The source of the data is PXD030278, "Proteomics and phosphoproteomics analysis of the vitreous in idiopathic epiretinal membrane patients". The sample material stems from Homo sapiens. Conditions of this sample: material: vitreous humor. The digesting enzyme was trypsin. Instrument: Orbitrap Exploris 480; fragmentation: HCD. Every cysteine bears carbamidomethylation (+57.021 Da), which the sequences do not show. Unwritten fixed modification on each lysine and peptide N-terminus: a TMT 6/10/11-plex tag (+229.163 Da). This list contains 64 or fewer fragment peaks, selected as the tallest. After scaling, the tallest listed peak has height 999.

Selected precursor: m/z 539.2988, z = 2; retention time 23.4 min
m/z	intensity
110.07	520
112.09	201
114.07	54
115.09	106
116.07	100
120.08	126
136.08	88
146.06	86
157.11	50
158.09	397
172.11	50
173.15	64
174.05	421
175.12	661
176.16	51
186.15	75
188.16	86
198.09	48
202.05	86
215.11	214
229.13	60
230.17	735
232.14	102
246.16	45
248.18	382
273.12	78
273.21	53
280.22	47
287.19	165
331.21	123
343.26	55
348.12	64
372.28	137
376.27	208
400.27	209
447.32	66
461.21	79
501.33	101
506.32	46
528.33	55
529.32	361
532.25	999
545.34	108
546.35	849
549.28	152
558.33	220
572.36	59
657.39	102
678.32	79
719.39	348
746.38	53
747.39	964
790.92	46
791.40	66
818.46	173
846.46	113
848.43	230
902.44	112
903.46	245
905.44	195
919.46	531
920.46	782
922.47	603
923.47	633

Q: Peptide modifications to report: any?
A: Yes. Reportable: dioxidation on W4.

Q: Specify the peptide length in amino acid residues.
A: 7 residues in total.

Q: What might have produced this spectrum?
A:
#1 GLEW(diox)VGR (prob. 90%)

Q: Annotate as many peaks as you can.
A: 112.09 is immonium R-17; 157.11 is y1-18; 158.09 is y1-17; 175.12 is y1; 215.11 is y2-17; 230.17 is tag ion; 232.14 is y2; 287.19 is b1; 331.21 is y3; 372.28 is a2; 400.27 is b2; 501.33 is a3; 529.32 is b3; 532.25 is y4-17; 549.28 is y4; 678.32 is y5; 719.39 is a4; 747.39 is b4; 791.40 is y6; 818.46 is a5; 846.46 is b5; 903.46 is b6

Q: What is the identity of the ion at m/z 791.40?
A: You are looking at y6 at m/z 791.40, which corresponds to the last 6 residues (LEWVGR), charge 1+.

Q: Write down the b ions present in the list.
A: b1, b2, b3, b4, b5 and b6.